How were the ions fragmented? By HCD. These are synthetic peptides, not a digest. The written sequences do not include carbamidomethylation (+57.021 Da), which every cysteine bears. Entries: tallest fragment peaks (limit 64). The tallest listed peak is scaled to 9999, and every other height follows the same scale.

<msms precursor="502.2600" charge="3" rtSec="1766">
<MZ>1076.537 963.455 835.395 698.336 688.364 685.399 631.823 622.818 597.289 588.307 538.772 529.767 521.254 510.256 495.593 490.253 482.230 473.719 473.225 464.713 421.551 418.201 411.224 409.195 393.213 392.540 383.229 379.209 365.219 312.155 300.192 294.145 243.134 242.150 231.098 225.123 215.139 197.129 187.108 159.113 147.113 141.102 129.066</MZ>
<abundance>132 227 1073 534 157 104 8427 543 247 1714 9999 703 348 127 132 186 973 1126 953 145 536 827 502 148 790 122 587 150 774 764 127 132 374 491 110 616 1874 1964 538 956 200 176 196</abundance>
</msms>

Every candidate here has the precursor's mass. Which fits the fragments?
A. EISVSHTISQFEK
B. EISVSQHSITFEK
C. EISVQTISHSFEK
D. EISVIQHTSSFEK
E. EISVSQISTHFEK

EISVIQHTSSFEK, labeled D.

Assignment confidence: 99%
Ion assignments: 147.113 [y1]; 159.113 [int SV-CO]; 187.108 [int SV]; 215.139 [a2]; 225.123 [b2-H2O]; 242.150 [int IQ]; 243.134 [b2]; 300.192 [int ISV]; 312.155 [b3-H2O]; 379.209 [int IQH]; 392.540 [y10+++]; 409.195 [y7-H2O++]; 411.224 [b4-H2O]; 418.201 [y7++]; 421.551 [y11+++]; 473.225 [y8-H2O++]; 473.719 [y8-NH3++]; 482.230 [y8++]; 510.256 [y4]; 529.767 [y9-H2O++]; 538.772 [y9++]; 588.307 [y10++]; 597.289 [y5]; 622.818 [y11-H2O++]; 631.823 [y11++]; 688.364 [y12++]; 698.336 [y6]; 835.395 [y7]; 963.455 [y8]; 1076.537 [y9]